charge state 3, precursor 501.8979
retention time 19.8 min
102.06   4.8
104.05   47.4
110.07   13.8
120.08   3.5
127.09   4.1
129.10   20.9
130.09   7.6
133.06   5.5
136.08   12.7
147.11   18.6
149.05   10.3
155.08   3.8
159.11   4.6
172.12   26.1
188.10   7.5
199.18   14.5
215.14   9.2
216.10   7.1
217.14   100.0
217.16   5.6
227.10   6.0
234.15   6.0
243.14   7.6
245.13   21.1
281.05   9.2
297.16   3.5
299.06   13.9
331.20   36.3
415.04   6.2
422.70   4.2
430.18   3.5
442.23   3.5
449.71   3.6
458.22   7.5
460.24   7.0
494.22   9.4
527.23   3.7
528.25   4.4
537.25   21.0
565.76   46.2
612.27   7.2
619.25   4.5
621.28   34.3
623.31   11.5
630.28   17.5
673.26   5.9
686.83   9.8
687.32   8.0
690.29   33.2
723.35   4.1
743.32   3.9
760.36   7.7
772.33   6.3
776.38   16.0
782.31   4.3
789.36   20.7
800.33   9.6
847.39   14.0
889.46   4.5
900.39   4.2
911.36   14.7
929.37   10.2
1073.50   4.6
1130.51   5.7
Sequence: MLEGPESHYEPSK (99%)
Modified residues: none; Molecular formula: C65H98N16O23S; Calculated monoisotopic mass: 1502.6711 Da; Mass error: +0.5 ppm; Matched intensity: 64%; Bonds covered: 12 of 12; Protein match: DNA ligase 1 (CDC9, P04819); Residues: 577-589; Protein's organism: Saccharomyces cerevisiae; Observed mass: 1502.672 Da; Order not fixed by the main ion series: none
Matched peaks:
102.06	imm. E
104.05	imm. M
110.07	imm. H
127.09	internal GP-28
129.10	y1-18
130.09	y1-17
136.08	imm. Y
147.11	y1
155.08	internal GP
215.14	internal LE-28
217.14	a2
227.10	internal PE
234.15	y2
243.14	internal LE
245.13	b2
331.20	y3
442.23	y4-18
458.22	y12^3+
460.24	y4
527.23	internal HYEP
528.25	b5
537.25	y9^2+
565.76	y10^2+
621.28	y11-18^2+
623.31	y5
630.28	y11^2+
686.83	y12^2+
760.36	y6
847.39	y7
1073.50	y9
1130.51	y10

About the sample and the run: Sampled organism(s): Saccharomyces cerevisiae. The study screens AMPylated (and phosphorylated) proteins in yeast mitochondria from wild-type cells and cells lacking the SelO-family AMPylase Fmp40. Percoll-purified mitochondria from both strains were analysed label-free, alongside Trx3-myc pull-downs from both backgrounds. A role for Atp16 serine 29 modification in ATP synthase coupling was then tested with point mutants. Sample conditions: material: mitochondria; method: Orbitrap Exploris 480, DDA positive mode. Digestion protease: trypsin.